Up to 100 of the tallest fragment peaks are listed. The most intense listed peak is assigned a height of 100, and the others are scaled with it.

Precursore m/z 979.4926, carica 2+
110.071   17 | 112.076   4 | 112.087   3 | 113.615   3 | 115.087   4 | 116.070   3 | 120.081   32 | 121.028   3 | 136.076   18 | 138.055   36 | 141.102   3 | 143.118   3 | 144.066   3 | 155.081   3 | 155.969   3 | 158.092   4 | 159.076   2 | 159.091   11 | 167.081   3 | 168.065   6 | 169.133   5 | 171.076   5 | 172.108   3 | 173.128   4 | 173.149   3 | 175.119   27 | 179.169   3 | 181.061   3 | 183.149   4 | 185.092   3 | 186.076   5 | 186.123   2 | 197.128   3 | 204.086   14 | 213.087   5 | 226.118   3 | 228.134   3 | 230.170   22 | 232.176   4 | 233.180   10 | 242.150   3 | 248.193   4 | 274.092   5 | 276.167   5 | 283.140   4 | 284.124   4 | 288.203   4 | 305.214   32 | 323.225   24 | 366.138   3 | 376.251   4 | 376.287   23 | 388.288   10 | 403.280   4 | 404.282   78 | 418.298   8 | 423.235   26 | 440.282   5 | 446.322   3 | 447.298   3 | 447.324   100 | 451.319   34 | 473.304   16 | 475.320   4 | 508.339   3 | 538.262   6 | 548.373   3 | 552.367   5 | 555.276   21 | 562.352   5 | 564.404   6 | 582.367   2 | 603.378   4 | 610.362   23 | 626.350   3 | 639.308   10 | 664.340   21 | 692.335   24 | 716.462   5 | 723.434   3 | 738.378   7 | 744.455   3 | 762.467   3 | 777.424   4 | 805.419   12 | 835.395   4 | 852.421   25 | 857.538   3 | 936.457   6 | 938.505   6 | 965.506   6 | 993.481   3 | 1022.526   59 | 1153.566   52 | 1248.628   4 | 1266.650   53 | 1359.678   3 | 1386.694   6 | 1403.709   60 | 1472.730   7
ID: [TMTpro]-VC[Trioxidation]HLMGINVTDFTR, probable
Mods: a TMTpro tag on the N-terminus and trioxidation on C2
Elemental formula: C77[13C]7H137N21[15N]2O26S2
Calculated monoisotopic mass: 1956.9722 Da
Explained intensity: 54%
Bonds covered: 13 of 13
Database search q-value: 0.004
Protein match: Myosin-11 (MYH11, P35749)
Position in protein: 381-394
Taxon: Homo sapiens
Precursor neutral mass: 1956.971 Da
Stretches of unproven order: none
Fragment assignments: 110.071 Imm-H, 112.087 Imm-R-NH3, 120.081 Imm-F, 158.092 y1-NH3, 175.119 y1, 228.134 internal IN, 276.167 y2, 305.214 whole tag, 376.287 a1, 404.282 b1, 423.235 y3, 538.262 y4, 555.276 b2, 639.308 y5, 664.340 a3, 692.335 b3, 738.378 y6, 777.424 a4, 805.419 b4, 835.395 y7-NH3, 852.421 y7, 936.457 b5, 965.506 y8, 993.481 b6, 1022.526 y9, 1153.566 y10, 1266.650 y11, 1386.694 y12-NH3, 1403.709 y12

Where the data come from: The biological source of the sample is Homo sapiens. The sample was digested using trypsin. The fragmentation method was HCD, and the measurements were made on Orbitrap Exploris 480.